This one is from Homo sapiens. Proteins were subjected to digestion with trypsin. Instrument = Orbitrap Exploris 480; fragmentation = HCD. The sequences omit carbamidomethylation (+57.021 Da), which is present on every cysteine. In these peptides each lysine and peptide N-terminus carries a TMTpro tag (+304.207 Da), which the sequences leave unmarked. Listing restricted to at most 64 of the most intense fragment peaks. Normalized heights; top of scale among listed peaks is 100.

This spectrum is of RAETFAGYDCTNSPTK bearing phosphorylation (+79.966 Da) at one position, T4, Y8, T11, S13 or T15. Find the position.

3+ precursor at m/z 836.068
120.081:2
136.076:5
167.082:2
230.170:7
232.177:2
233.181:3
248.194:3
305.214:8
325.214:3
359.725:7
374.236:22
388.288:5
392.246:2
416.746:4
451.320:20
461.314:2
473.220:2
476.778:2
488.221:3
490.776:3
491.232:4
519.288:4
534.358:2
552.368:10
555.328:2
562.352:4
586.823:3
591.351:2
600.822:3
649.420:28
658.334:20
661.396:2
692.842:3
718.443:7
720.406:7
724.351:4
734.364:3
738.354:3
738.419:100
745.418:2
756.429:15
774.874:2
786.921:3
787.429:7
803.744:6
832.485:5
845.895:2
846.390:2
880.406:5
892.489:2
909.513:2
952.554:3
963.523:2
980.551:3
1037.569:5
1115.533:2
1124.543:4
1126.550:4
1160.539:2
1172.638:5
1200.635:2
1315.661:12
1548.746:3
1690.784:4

site: S13 | peptide: RAETFAGYDCTNS[+79.9663]PTK. Ion evidence (b12++ at 845.895 and b12 at 1690.784) fits S13, not T11. Modification at S13 explains y3++ at 325.214, y2 at 552.368 and y3 at 649.420; modification at T15 does not. b9++ at 658.334, b9 at 1315.661 and b12 at 1690.784 can be matched with the modification on S13, but not with it on Y8.

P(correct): 0.99
Annotated peaks:
y1 451.32
y2 552.37
y3 649.42
y3++ 325.21
b1 461.31
b3 661.40
b5 909.51
b6 980.55
b6++ 490.78
b7 1037.57
b7++ 519.29
b8 1200.64
b8++ 600.82
b9 1315.66
b9++ 658.33
b10++ 738.35
b12 1690.78
b12++ 845.90
y2-H2O 534.36
y4-H3PO4 718.44
y4-H3PO4++ 359.73
y5-H3PO4 832.49
y5-H3PO4++ 416.75
b4-NH3 745.42
b5-NH3 892.49
b6-NH3 963.52
b13-H3PO4++ 880.41
a6 952.55
a8 1172.64
imm(F) 120.08
imm(Y) 136.08
tag ion 305.21
b12++ isotope 846.39